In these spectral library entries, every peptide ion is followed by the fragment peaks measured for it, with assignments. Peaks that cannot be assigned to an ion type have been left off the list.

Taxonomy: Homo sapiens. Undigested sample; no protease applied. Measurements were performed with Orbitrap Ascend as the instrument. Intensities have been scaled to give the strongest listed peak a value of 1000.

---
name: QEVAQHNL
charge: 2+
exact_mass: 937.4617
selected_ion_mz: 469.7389
mz: [790.348, 582.300, 383.204, 675.322, 681.368, 538.263, 807.376, 395.187, 110.071, 340.150, 240.098, 565.273, 241.082, 511.264, 494.236, 258.109, 252.109, 493.252, 337.162, 246.145, 451.205, 410.204, 339.167, 229.118, 664.343, 810.411, 132.102, 366.178, 436.229, 676.311, 357.177]
int: [1000, 702, 447, 444, 442, 381, 364, 355, 266, 206, 192, 169, 165, 151, 136, 136, 133, 130, 108, 108, 105, 87, 84, 84, 74, 74, 64, 61, 59, 46, 43]
assignment: ["b7-NH3", "y5", "y3", "b6-H2O", "y6", "b5-H2O", "b7", "b7-H2O++", "immonium H", "b3-NH3", "b2-H2O", "y5-NH3", "b2-NH3", "y4", "y4-NH3", "b2", "internal HN", "y4-H2O", "internal AQH", "y2", "internal AQHN", "b4-H2O", "b3-H2O", "y2-NH3", "y6-NH3", "y7", "y1", "y3-NH3", "internal VAQH", "b6-NH3", "b3"]
ID confidence: high, 99%

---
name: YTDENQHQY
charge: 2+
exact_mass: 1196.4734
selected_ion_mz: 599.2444
mz: [933.371, 136.076, 237.123, 1034.420, 265.118, 447.199, 916.347, 1016.412, 1197.475, 689.299, 818.345, 293.114, 1017.396, 247.108, 517.713, 801.323, 110.071, 217.082, 310.140, 590.239, 800.335, 182.082, 380.145, 245.077, 292.130, 915.352, 266.125, 362.135, 558.234, 500.199, 509.206]
int: [1000, 929, 500, 485, 237, 200, 177, 169, 151, 119, 99, 86, 83, 73, 60, 57, 56, 55, 53, 50, 48, 47, 46, 45, 45, 38, 38, 35, 35, 31, 23]
assignment: ["y7", "immonium Y", "a2", "y8", "b2", "y3", "y7-NH3", "b8", "p", "y5", "y6", "y2-NH3", "y8-NH3", "b2-H2O", "y8++", "y6-NH3", "immonium H", "internal TD", "y2", "p-H2O++", "y6-H2O", "y1", "b3", "internal DE", "y2-H2O", "y7-H2O", "internal QH", "b3-H2O", "y4-NH3", "b8-NH3++", "y8-NH3++"]
ID confidence: high, 99%

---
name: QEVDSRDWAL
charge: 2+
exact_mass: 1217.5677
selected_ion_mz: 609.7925
mz: [961.475, 862.407, 747.379, 1070.455, 999.416, 1069.470, 813.336, 240.098, 1087.484, 132.102, 230.114, 258.108, 159.092, 203.139, 241.082, 1090.518, 830.366, 406.680, 454.192, 340.150]
int: [1000, 783, 564, 538, 492, 374, 285, 220, 196, 166, 152, 147, 127, 121, 113, 112, 103, 93, 64, 62]
assignment: ["y8", "y7", "y6", "b9-NH3", "b8-NH3", "b9-H2O", "b7-NH3", "b2-H2O", "b9", "y1", "a2", "b2", "immonium W", "y2", "b2-NH3", "y9", "b7", "b7-H2O++", "b4-H2O", "b3-NH3"]
ID confidence: high, 99%

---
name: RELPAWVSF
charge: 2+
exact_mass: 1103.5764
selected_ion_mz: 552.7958
mz: [753.405, 852.474, 120.081, 253.119, 824.479, 567.325, 166.086, 159.092, 725.409, 939.507, 921.494, 399.235, 470.256]
int: [1000, 569, 456, 394, 376, 353, 306, 173, 152, 133, 65, 56, 50]
assignment: ["b6", "b7", "immonium F", "y2", "a7", "b5", "y1", "immonium W", "a6", "b8", "b8-H2O", "b3", "b8++"]
ID confidence: high, 99%